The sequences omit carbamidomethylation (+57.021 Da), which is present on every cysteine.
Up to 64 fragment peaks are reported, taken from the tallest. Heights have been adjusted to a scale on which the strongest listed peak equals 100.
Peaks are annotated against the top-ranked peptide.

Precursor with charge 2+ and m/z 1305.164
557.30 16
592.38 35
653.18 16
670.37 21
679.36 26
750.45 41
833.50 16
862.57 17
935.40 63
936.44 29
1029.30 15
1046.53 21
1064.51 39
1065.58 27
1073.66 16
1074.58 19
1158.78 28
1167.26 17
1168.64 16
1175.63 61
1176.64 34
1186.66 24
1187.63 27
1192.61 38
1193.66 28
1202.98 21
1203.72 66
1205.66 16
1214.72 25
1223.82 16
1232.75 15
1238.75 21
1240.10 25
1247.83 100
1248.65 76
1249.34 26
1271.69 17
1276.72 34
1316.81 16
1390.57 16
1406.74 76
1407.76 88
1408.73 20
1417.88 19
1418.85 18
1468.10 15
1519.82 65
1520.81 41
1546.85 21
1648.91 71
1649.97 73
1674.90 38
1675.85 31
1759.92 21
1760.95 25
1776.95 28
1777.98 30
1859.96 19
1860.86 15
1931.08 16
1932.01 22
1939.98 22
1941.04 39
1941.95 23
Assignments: 592.38 y5; 679.36 y6; 750.45 y7; 935.40 y9; 1064.51 y10; 1192.61 y11; 1406.74 y13; 1519.82 y14; 1648.91 y15; 1776.95 y16; 1939.98 y17; 1247.83 y22^2; 557.30 b5; 670.37 b6; 833.50 b7; 1203.72 b10; 1316.81 b11; 1417.88 b12; 1674.90 b14; 1859.96 b16; 1931.08 b17; 1046.53 y10-H2O; 1759.92 y16-NH3; 1238.75 y22-H2O^2; 1073.66 b9-NH3; 1186.66 b10-NH3; 936.44 y9+i; 1065.58 y10+i; 1193.66 y11+i; 1418.85 b12+i; 1520.81 y14+i; 1649.97 y15+i; 1675.85 b14+i; 1760.95 y16-NH3+i; 1777.98 y16+i; 1860.86 b16+i; 1932.01 b17+i
Peptide: DKAQNLYQELLTQEGQASFQGLK
Chance of being right: 99%
Modified residues: none
Calculated monoisotopic mass: 2608.3133 Da
Share of listed intensity explained: 63%
Bond coverage: 14 of 22
Protein match: Apolipoprotein B-100 (APOB, P04114)
Species: Homo sapiens
Precursor neutral mass: 2608.313 Da
Order taken from the database: K2-N5, G15-Q16, F19-K23

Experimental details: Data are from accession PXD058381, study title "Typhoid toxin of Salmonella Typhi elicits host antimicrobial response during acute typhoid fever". The sample originates from Homo sapiens. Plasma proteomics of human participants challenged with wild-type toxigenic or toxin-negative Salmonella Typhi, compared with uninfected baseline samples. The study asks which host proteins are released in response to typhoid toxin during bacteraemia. Sample details: material: blood plasma, immunodepleted of 14 abundant proteins. The digesting enzyme was trypsin. Spectra were acquired by CID fragmentation; the instrument was LTQ Orbitrap Elite. Low-resolution MS/MS; allow 0.5 m/z on fragment masses.